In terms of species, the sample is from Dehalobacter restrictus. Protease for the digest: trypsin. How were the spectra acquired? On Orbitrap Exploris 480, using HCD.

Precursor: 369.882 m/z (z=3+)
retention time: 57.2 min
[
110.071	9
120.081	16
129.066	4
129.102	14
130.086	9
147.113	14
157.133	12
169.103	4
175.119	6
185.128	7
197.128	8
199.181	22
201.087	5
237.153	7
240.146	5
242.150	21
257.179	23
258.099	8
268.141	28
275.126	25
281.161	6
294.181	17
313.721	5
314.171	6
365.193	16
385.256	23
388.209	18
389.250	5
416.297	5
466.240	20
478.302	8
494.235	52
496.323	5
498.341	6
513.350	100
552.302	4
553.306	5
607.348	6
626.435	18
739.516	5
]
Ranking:
  HHILEALFK (confidence 0.98)
Mods: none
Molecular formula: C53H82N14O12
Calculated monoisotopic mass: 1106.6237 Da
Cleavages seen: 6 of 8
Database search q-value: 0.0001
From protein: Imidazoleglycerol-phosphate dehydratase (hisB, A0A857DIL6)
Position in protein: 160-168
Species: Dehalobacter restrictus
Precursor neutral mass: 1106.624 Da
Stretches of unproven order: A6-L7
Fragment annotation:
* 147.113 = y1
* 294.181 = y2
* 478.302 = y4
* 607.348 = y5
* 275.126 = b2
* 388.209 = b3
* 129.102 = y1-H2O
* 130.086 = y1-NH3
* 314.171 = LEA internal
* 110.071 = imm H
* 120.081 = imm F